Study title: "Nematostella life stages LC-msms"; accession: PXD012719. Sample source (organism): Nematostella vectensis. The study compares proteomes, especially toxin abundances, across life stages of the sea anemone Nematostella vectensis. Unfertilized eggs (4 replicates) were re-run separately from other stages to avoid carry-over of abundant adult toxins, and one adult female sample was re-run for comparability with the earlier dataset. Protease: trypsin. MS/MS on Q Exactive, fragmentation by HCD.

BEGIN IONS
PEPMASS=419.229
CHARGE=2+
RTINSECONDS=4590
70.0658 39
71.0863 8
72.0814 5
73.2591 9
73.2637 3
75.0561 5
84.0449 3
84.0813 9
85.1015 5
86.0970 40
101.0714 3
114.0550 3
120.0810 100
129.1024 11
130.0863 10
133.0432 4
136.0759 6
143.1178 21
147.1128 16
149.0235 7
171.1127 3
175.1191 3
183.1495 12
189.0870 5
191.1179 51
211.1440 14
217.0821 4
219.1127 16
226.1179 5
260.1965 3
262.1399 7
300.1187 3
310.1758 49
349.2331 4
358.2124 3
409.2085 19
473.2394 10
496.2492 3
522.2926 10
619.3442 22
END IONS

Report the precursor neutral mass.
836.443 Da, where the mass equals 2 times (m/z − 1.00728).

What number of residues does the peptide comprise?
The peptide has 7 residues.

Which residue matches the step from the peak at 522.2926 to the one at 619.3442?
The gap comes to 97.0516. The residue that fits is proline (P), residue mass 97.0528.

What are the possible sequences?
FAPLFDK (firm, 98%)

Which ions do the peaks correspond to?
immonium P (70.0658), immonium K-17 (84.0813), immonium L/I (86.0970), immonium F (120.0810), y(1)-18 (129.1024), y(1)-17 (130.0863), y(1) (147.1128), internal PL-28 (183.1495), a(2) (191.1179), internal PL (211.1440), b(2) (219.1127), y(2) (262.1399), y(5)^2 (310.1758), internal PLF (358.2124), y(3) (409.2085), internal PLFD (473.2394), y(4) (522.2926), y(5) (619.3442)

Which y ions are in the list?
y1, y2, y3, y4 and y5.

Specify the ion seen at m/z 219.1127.
At m/z 219.1127 the ion is b(2), which denotes the first 2 residues (FA), charge 1+.